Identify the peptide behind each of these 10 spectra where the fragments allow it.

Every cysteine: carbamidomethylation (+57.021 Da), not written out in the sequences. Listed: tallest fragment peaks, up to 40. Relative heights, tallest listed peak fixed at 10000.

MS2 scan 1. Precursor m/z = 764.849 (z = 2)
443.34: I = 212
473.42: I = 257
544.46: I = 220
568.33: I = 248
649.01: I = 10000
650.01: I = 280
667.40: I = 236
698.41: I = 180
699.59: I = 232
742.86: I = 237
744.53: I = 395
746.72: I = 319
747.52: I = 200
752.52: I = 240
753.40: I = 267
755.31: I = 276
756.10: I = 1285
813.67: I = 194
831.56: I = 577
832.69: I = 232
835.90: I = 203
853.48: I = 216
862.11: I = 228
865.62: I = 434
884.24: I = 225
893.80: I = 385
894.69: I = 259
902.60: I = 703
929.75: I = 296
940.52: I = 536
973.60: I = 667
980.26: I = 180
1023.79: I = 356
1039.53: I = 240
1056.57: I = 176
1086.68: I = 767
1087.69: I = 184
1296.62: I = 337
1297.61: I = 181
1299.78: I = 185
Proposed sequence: MTPCVSWVYETR
Certainty: high
Lower-ranked matches: none
Formula: C67H101N17O20S2; Bonds covered: 7 of 11
Labelled peaks: 568.33 (y4) | 667.40 (y5 +V) | 853.48 (y6 +W) | 940.52 (y7 +S) | 1039.53 (y8 +V) | 1296.62 (y10 +PC) | 649.01 (y10^2) | 699.59 (y11^2 +T) | 756.10 (p-18^2) | 1297.61 (y10 iso1)

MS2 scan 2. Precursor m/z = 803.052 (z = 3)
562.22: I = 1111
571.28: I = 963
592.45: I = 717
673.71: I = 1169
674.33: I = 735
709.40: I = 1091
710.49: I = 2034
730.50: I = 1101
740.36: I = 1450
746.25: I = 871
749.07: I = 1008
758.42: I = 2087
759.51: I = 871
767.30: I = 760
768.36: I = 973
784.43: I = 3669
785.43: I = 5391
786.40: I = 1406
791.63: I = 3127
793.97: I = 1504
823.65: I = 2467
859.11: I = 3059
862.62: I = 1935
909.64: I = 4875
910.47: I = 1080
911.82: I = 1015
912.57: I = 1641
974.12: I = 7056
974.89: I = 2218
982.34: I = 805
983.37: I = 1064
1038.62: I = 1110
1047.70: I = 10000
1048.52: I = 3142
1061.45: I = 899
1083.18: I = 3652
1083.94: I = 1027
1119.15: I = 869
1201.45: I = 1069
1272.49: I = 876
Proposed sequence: GNAAFETADAIYGNTNVVHMVGR
Certainty: high
Lower-ranked matches: none
Formula: C103H159N31O34S; Bonds covered: 12 of 22
Labelled peaks: 592.45 (y11^2) | 673.71 (y12^2 +Y) | 730.50 (y13^2 +I) | 823.65 (y15^2 +DA) | 859.11 (y16^2 +A) | 909.64 (y17^2 +T) | 974.12 (y18^2 +E) | 1047.70 (y19^2 +F) | 1083.18 (y20^2 +A) | 746.25 (y21^3 +A) | 784.43 (y22^3 +N) | 1061.45 (b11) | 749.07 (b15^2) | 562.22 (a6)

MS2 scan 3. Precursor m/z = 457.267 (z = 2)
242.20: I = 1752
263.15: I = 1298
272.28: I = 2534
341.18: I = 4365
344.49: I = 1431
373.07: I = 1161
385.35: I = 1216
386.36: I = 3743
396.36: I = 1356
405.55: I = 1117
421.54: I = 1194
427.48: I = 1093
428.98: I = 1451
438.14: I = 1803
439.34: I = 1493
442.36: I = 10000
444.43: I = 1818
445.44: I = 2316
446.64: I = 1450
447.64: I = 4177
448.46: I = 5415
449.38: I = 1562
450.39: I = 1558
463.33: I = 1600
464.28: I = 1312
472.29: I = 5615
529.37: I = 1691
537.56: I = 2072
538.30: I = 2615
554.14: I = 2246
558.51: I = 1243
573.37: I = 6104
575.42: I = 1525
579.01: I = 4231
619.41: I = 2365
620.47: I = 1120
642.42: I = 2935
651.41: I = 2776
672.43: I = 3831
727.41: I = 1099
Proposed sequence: AAVVMGLPR
Certainty: high
Lower-ranked matches: none
Formula: C40H72N12O10S; Bonds covered: 6 of 8
Labelled peaks: 272.28 (y2 +PR) | 385.35 (y3 +L) | 442.36 (y4 +G) | 573.37 (y5 +M) | 672.43 (y6 +V) | 386.36 (y7^2 +V) | 242.20 (b3 +AAV) | 341.18 (b4 +V) | 472.29 (b5 +M) | 529.37 (b6 +G) | 642.42 (b7 +L) | 448.46 (p-18^2)

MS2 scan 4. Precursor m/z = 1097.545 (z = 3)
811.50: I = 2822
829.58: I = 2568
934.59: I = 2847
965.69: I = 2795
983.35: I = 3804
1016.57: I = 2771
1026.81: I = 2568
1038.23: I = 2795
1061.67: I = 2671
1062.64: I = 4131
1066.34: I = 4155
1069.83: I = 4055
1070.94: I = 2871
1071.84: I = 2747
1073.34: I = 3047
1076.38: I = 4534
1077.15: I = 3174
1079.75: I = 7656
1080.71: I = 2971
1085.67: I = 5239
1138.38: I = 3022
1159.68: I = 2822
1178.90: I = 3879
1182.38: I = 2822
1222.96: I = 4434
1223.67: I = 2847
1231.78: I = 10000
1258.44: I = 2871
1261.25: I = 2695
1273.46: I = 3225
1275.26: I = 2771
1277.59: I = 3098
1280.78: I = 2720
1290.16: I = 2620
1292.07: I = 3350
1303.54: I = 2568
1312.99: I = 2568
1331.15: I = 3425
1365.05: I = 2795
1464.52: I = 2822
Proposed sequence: EVNTGTNLPAQIEIYSTNSNQYDFLFIAK
Certainty: low
Lower-ranked matches: none
Labelled peaks: 1016.57 (y8) | 1258.44 (y10 +NQ) | 1026.81 (y17^2) | 1231.78 (y21^2) | 829.58 (b8) | 1138.38 (b21^2) | 1277.59 (b23^2 +YD) | 811.50 (b8-18)

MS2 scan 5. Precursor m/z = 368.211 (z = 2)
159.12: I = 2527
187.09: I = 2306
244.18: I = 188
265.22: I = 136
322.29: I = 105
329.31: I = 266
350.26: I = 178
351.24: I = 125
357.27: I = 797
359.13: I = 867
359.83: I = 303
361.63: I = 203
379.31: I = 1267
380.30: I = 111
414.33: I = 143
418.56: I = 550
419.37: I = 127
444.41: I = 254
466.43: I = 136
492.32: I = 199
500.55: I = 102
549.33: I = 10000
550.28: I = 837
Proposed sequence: SVGLGFR
Certainty: high
Lower-ranked matches: none
Formula: C33H54N10O9; Bonds covered: 2 of 6
Labelled peaks: 379.31 (y3 +GFR) | 549.33 (y5 +GL) | 187.09 (b2 +SV) | 357.27 (b4 +GL) | 159.12 (a2) | 329.31 (a4) | 359.13 (p-18^2) | 380.30 (y3 iso1) | 550.28 (y5 iso1)

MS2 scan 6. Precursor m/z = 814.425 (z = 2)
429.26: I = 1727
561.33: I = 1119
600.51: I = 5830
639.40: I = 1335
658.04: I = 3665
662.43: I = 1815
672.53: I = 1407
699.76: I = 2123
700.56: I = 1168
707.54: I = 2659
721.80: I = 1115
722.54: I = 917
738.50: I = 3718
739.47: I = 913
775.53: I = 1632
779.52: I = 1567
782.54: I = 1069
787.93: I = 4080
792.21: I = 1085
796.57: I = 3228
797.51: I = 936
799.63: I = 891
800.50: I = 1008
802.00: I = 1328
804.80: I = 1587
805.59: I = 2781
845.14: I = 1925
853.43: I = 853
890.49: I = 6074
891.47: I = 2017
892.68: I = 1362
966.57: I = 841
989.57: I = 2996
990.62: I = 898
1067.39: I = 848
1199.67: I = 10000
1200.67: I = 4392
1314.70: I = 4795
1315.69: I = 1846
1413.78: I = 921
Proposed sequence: DVVDPIVDLTEDGLK
Certainty: high
Lower-ranked matches: none
Formula: C71H118N16O27; Bonds covered: 8 of 14
Labelled peaks: 561.33 (y5) | 662.43 (y6 +T) | 775.53 (y7 +L) | 890.49 (y8 +D) | 989.57 (y9 +V) | 1199.67 (y11 +PI) | 600.51 (y11^2) | 1314.70 (y12 +D) | 658.04 (y12^2) | 1413.78 (y13 +V) | 707.54 (y13^2) | 429.26 (b4) | 639.40 (b6 +PI) | 738.50 (b7 +V) | 853.43 (b8 +D) | 966.57 (b9 +L) | 805.59 (p-18^2) | 739.47 (b7 iso1) | 891.47 (y8 iso1) | 990.62 (y9 iso1) | 1200.67 (y11 iso1) | 1315.69 (y12 iso1)

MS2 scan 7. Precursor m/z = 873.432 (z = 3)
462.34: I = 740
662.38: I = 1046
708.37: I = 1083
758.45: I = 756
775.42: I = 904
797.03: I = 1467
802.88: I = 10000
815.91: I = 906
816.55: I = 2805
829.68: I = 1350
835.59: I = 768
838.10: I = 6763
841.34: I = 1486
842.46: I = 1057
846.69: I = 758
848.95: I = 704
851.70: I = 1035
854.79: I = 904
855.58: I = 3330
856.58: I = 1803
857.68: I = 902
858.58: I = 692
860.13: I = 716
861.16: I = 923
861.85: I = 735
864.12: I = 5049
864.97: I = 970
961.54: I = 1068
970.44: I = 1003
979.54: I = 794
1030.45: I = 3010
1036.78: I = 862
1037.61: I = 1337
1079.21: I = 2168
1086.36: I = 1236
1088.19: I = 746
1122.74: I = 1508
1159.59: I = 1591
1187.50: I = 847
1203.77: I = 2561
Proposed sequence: IVPEAYGDKAALNEGEGELTVSAER
Certainty: fairly high
Lower-ranked matches: none
Formula: C112H180N30O42; Bonds covered: 6 of 24
Labelled peaks: 462.34 (y4) | 662.38 (y6 +TV) | 775.42 (y7 +L) | 961.54 (y9 +GE) | 1203.77 (y23^2) | 802.88 (y23^3) | 829.68 (b16^2) | 1079.21 (b21^2) | 1122.74 (b22^2 +S) | 758.45 (y7-17) | 848.95 (b17-18^2)

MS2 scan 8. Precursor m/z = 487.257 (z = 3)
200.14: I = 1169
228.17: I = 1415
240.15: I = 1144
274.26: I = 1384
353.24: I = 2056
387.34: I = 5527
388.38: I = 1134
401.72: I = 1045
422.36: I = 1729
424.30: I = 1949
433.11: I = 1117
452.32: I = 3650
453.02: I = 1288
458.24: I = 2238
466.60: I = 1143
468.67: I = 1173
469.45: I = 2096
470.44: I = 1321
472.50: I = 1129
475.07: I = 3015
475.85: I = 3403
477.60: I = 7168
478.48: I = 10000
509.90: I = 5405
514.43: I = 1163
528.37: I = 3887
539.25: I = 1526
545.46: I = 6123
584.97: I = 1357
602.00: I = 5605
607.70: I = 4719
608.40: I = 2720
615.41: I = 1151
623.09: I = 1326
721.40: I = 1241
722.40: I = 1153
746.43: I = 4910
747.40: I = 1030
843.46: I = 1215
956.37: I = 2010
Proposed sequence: EQLADKCEVLVR
Certainty: high
Lower-ranked matches: none
Formula: C61H106N18O21S; Bonds covered: 7 of 11
Labelled peaks: 274.26 (y2 +VR) | 387.34 (y3 +L) | 615.41 (y5 +EV) | 452.32 (y7^2 +KC) | 509.90 (y8^2 +D) | 545.46 (y9^2 +A) | 602.00 (y10^2 +L) | 401.72 (y10^3) | 240.15 (b2-18) | 353.24 (b3-18) | 424.30 (b4-18) | 539.25 (b5-18) | 956.37 (b8-18) | 528.37 (b9-18^2) | 584.97 (b10-18^2)

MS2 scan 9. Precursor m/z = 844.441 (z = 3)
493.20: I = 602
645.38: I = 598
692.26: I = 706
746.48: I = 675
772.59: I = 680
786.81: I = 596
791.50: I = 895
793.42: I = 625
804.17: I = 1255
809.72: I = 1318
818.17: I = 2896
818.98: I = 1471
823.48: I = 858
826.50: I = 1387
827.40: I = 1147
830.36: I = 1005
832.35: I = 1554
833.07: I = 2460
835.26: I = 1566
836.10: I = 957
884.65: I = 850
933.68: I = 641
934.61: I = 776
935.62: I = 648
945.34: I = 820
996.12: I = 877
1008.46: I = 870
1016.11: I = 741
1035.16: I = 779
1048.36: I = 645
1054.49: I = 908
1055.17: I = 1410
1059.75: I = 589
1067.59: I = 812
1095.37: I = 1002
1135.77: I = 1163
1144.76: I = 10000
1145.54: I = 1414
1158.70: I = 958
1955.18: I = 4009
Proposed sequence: TPVAKPSPDDLAVIMYTSGSTGVPK
Certainty: fairly high
Lower-ranked matches: none
Formula: C112H183N27O37S; Bonds covered: 5 of 24
Labelled peaks: 833.07 (y9) | 996.12 (y10 +Y) | 1016.11 (b20^2) | 1095.37 (b22^2 +TG) | 1144.76 (b23^2 +V) | 934.61 (b18-18^2) | 1135.77 (b23-17^2 or b23-18^2)

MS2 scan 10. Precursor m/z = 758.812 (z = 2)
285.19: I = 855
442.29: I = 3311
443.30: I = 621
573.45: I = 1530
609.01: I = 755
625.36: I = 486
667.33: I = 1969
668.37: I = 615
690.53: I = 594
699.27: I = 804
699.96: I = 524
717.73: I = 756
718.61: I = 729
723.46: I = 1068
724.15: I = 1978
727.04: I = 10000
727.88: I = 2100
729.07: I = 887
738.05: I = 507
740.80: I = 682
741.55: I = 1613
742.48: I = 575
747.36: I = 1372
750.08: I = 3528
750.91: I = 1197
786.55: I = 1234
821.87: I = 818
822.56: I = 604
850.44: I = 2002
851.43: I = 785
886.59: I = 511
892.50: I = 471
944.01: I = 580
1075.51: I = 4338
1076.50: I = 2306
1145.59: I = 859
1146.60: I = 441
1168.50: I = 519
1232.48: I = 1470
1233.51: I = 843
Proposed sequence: HFNCEFM[+15.9949]ETSAK
Certainty: low
Lower-ranked matches: none
Labelled peaks: 1232.48 (y10) | 690.53 (y11^2 +F) | 285.19 (b2 +HF) | 750.08 (p-18^2) | 1233.51 (y10 iso1)

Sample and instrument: The specimen is from Magallana gigas. Proteolytic enzyme: trypsin. Fragment masses are of low resolution, good to about 0.5 m/z.